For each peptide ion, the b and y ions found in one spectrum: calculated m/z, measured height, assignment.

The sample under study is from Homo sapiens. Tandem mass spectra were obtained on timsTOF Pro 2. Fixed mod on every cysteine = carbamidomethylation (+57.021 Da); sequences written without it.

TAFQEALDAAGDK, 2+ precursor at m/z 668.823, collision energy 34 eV
mz:262.140 ab:3 = y2
mz:319.161 ab:8 = y3
mz:320.160 ab:8 = b3
mz:390.198 ab:12 = y4
mz:448.219 ab:9 = b4
mz:461.235 ab:23 = y5
mz:576.262 ab:34 = y6
mz:577.262 ab:17 = b5
mz:648.299 ab:7 = b6
mz:689.346 ab:32 = y7
mz:760.384 ab:55 = y8
mz:761.383 ab:17 = b7
mz:876.410 ab:1 = b8
mz:889.426 ab:100 = y9
mz:947.447 ab:2 = b9
mz:1017.485 ab:33 = y10
mz:1018.484 ab:20 = b10
mz:1164.553 ab:12 = y11
mz:1190.532 ab:2 = b12
mz:1235.590 ab:1 = y12

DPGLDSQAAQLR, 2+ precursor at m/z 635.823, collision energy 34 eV
mz:213.087 ab:15 = b2
mz:270.108 ab:26 = b3
mz:288.203 ab:13 = y2
mz:383.193 ab:38 = b4
mz:416.262 ab:16 = y3
mz:487.299 ab:31 = y4
mz:498.219 ab:26 = b5
mz:558.336 ab:37 = y5
mz:585.251 ab:6 = b6
mz:686.394 ab:14 = y6
mz:713.310 ab:14 = b7
mz:773.426 ab:49 = y7
mz:784.347 ab:18 = b8
mz:855.384 ab:18 = b9
mz:888.453 ab:100 = y8
mz:983.443 ab:5 = b10
mz:1001.537 ab:14 = y9
mz:1058.559 ab:36 = y10
mz:1096.527 ab:11 = b11

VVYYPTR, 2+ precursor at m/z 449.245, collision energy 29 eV
mz:276.167 ab:6 = y2
mz:362.207 ab:4 = b3
mz:373.219 ab:27 = y3
mz:525.271 ab:3 = b4
mz:536.283 ab:28 = y4
mz:699.346 ab:100 = y5
mz:723.371 ab:10 = b6
mz:798.414 ab:32 = y6